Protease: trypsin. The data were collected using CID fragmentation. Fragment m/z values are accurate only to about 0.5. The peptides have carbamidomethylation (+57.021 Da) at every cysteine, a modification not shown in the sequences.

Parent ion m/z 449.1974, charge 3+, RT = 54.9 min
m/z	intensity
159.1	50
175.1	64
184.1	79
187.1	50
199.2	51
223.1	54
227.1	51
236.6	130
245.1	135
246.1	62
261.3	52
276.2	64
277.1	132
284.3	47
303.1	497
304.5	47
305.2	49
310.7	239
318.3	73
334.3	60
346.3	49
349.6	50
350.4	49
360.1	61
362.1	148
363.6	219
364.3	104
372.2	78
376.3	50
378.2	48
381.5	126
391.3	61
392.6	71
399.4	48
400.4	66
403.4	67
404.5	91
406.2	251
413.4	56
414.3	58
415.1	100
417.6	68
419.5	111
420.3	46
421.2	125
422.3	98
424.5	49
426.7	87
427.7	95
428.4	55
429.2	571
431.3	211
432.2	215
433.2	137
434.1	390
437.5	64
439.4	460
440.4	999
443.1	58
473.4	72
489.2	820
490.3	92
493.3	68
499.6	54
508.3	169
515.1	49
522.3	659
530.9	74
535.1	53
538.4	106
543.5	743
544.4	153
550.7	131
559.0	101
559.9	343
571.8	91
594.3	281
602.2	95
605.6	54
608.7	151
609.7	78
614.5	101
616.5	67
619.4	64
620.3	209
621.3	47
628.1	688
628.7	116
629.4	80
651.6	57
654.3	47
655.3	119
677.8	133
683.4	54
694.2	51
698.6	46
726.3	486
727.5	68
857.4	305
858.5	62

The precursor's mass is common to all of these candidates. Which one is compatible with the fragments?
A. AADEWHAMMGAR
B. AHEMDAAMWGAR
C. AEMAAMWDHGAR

AHEMDAAMWGAR (B). Matched b and y ions per candidate: 10 for A, 17 for B and 8 for C.

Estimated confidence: 99%
Fragment annotation: y1 at 175.1 | y3 at 303.1 | y4 at 489.2 | y4++ at 245.1 | y5 at 620.3 | y5++ at 310.7 | y6++ at 346.3 | y8++ at 439.4 | b6 at 655.3 | b7 at 726.3 | b7++ at 363.6 | b8 at 857.4 | b8++ at 429.2 | b9++ at 522.3 | b10++ at 550.7 | W immonium at 159.1 | y4 isotope at 490.3 | y5 isotope at 621.3 | b7 isotope at 727.5 | b8 isotope at 858.5